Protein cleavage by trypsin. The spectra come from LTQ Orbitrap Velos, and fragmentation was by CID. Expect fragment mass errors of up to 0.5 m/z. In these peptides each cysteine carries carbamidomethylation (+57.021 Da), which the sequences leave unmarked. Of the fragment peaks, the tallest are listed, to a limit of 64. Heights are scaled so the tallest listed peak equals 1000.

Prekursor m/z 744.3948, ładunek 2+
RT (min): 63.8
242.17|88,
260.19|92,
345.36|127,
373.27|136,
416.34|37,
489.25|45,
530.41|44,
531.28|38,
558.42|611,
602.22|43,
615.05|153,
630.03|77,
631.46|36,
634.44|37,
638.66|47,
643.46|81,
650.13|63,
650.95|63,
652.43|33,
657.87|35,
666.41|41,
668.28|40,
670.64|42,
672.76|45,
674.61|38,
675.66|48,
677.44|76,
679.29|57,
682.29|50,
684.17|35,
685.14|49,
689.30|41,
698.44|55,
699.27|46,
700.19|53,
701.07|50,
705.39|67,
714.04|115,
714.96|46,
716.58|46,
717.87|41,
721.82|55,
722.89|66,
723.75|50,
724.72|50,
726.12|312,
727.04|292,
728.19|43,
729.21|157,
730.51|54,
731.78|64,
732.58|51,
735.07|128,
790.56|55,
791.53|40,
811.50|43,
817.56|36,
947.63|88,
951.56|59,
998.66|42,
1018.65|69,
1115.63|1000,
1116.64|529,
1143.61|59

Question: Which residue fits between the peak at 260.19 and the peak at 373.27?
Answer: The gap equals 113.08 and corresponds to leucine or isoleucine (L/I), which has a residue mass of 113.08.

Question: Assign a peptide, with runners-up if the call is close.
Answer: TSALPAGNVFNAPTK (confidence 98%)

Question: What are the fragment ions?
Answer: b3-H2O+ = 242.17, b3+ = 260.19, y3+ = 345.36, b4+ = 373.27, y4+ = 416.34, y5+ = 530.41, y11++ = 558.42, y12++ = 615.05, y6+ = 677.44, b9+ = 811.50, y9+ = 947.63, y10+ = 1018.65, y11+ = 1115.63, y11+ M+1 = 1116.64, b12+ = 1143.61

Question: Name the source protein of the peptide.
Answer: SR-related and CTD-associated factor 8 (SCAF8, Q9UPN6), residues 748 to 762.

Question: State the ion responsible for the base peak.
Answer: Peak at m/z 1115.63, assigned y11+: the last 11 residues (PAGNVFNAPTK), charge 1+.

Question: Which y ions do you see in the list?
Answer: y3, y4, y5, y6, y9, y10, y11 and y12.

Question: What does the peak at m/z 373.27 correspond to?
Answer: mz=373.27; ion=b4+; description=the first 4 residues (TSAL), charge 1+